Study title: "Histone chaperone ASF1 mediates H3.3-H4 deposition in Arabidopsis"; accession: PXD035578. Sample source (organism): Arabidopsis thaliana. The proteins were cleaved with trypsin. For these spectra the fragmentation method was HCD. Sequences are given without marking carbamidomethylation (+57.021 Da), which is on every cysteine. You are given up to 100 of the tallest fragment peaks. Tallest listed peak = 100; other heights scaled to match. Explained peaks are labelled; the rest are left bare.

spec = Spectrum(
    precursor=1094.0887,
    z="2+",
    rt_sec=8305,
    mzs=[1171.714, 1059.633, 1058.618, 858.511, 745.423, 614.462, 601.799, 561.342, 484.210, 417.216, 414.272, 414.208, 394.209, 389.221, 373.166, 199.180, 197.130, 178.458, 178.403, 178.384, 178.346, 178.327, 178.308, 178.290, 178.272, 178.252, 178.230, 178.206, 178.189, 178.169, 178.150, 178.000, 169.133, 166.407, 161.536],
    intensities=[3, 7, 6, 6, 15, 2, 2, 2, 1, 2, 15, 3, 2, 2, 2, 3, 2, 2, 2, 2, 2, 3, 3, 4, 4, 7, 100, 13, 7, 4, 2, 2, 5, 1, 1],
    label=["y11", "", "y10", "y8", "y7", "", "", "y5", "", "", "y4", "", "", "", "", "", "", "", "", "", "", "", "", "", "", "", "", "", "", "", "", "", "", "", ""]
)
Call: GEPVGYNDALITVLPSFPGIK (confidence 90%)
Modifications: none | Formula: C102H159N23O30 | Error: +0.2 ppm | Bonds covered: 6 of 20 | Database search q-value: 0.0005 | Precursor neutral mass: 2186.163 Da | Termini: one end was not made by the enzyme | Order not fixed by the main ion series: G1-L10, T12-V13, P15-S16, P18-K21